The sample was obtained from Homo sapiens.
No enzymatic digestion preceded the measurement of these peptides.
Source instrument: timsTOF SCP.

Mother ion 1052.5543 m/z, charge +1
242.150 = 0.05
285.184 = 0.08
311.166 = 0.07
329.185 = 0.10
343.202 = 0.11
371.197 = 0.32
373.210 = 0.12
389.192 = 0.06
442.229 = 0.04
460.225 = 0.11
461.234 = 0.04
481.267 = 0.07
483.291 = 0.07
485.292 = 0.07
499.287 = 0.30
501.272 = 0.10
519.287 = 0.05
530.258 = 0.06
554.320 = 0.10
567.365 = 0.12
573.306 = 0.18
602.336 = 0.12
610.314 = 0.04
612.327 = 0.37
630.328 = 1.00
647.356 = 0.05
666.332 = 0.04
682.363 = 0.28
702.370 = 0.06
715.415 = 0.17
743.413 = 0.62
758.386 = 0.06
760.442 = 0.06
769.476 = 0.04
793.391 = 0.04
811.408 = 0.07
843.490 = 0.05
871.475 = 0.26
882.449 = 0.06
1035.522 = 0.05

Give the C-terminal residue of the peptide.
Y (tyrosine).

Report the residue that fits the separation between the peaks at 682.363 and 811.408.
For a gap of 129.045, the match is glutamate (E), with residue mass 129.043.

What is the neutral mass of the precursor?
1051.547 Da, i.e. (m/z − 1.00728) × 1.

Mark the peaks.
y5: 682.363
y6: 811.408
y7: 882.449
b3: 242.150
b4: 371.197
b5: 499.287
b6: 630.328
b7: 743.413
b8: 871.475
y6-H2O: 793.391
b5-H2O: 481.267
b6-H2O: 612.327
a4: 343.202
a6: 602.336
a7: 715.415
a8: 843.490
prec-NH3: 1035.522
internal-AEK: 329.185
internal-EKM: 389.192
internal-AEKM: 460.225
internal-AEKM iso1: 461.234

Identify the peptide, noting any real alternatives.
* AVAEKMLQY, probability 0.99

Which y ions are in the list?
y5, y6 and y7.

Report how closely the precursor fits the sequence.
The error is +9.3 ppm relative to the theoretical m/z of 1052.5445.

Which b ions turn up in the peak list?
b3, b4, b5, b6, b7 and b8.